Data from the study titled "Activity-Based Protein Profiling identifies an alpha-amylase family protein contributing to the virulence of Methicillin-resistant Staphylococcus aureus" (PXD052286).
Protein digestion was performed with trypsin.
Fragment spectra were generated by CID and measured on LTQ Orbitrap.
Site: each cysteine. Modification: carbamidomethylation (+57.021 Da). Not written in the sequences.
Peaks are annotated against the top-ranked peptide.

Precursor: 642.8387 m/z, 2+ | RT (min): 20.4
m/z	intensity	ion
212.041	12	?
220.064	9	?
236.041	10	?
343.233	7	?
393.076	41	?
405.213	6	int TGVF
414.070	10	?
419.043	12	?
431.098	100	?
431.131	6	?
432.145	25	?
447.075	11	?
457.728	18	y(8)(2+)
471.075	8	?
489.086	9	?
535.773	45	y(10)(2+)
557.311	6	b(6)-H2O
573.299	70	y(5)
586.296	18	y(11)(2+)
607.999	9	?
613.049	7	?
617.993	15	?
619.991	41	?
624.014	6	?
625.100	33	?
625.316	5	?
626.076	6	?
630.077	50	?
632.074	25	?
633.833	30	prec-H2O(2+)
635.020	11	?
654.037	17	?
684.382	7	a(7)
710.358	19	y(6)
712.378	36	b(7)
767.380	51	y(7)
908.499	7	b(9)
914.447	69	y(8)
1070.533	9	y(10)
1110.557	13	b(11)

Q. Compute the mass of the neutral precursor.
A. Neutral mass = 2 × (m/z − 1.00728) = 1283.663 Da.

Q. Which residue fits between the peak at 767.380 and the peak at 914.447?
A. The residue mass of phenylalanine (F) is 147.068, which matches the gap of 147.067.

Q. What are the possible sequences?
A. LTGVFGHPVSDR (firm, 99%)

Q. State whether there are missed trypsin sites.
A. Zero.

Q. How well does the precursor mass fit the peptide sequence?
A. The theoretical value, m/z 642.8384, yields a relative error of +0.5 ppm.

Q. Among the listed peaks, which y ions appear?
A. y5, y6, y7, y8, y10 and y11.